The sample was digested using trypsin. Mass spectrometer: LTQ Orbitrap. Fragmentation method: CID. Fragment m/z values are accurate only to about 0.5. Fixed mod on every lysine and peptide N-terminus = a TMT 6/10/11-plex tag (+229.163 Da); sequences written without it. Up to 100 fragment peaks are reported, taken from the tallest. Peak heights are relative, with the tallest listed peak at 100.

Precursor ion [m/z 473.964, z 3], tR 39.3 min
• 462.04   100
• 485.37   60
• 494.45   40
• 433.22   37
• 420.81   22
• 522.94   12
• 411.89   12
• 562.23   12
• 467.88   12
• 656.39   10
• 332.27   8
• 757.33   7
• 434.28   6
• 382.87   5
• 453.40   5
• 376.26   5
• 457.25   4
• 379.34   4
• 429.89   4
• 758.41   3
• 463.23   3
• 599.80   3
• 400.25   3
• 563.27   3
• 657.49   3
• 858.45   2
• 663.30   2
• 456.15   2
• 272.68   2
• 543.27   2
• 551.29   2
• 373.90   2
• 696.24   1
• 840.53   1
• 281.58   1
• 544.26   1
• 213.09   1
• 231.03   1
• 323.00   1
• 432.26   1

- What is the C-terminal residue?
  That is lysine (K).

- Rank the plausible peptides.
  1) SLLITTEGK - 99%

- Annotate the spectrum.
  {"485.37": "b_7-H2O++", "494.45": "b_7++", "433.22": "y_2", "420.81": "b_6-H2O++", "522.94": "b_8++", "562.23": "y_3", "467.88": "prec-H2O+++", "656.39": "b_4", "332.27": "y_4++", "757.33": "b_5", "434.28": "y_2 M+1", "382.87": "y_5++", "376.26": "y_1", "379.34": "b_5++", "429.89": "b_6++", "758.41": "b_5 M+1", "563.27": "y_3 M+1", "657.49": "b_4 M+1", "858.45": "b_6", "663.30": "y_4", "543.27": "b_3"}